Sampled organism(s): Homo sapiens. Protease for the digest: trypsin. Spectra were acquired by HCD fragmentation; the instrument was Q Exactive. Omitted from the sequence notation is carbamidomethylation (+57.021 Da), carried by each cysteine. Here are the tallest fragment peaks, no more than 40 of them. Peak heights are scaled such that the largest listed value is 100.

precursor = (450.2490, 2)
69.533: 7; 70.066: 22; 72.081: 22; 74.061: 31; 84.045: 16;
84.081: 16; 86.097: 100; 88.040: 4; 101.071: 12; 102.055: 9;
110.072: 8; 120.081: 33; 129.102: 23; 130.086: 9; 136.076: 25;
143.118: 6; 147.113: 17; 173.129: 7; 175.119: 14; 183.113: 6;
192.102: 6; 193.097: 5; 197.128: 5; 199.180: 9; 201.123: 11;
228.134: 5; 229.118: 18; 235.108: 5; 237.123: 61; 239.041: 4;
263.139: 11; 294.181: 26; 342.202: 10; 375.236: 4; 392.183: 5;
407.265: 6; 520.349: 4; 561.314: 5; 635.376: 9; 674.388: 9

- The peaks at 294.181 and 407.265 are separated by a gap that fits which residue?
  The spacing comes out at 113.084. That corresponds to leucine or isoleucine (L/I), residue mass 113.084.

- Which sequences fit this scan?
  TYDLLFK [99%]

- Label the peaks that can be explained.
  147.113 is y_1, 294.181 is y_2, 407.265 is y_3, 520.349 is y_4, 635.376 is y_5, 129.102 is y_1-H2O, 130.086 is y_1-NH3, 74.061 is a_1, 237.123 is a_2, 201.123 is internal-DL-CO, 229.118 is internal-DL, 342.202 is internal-DLL, 392.183 is internal-YDL, 84.081 is immonium K-NH3, 86.097 is immonium L/I, 88.040 is immonium D, 120.081 is immonium F, 136.076 is immonium Y

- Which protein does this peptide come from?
  Ras-related protein Rab-10 (RAB10, P61026), residues 5 to 11.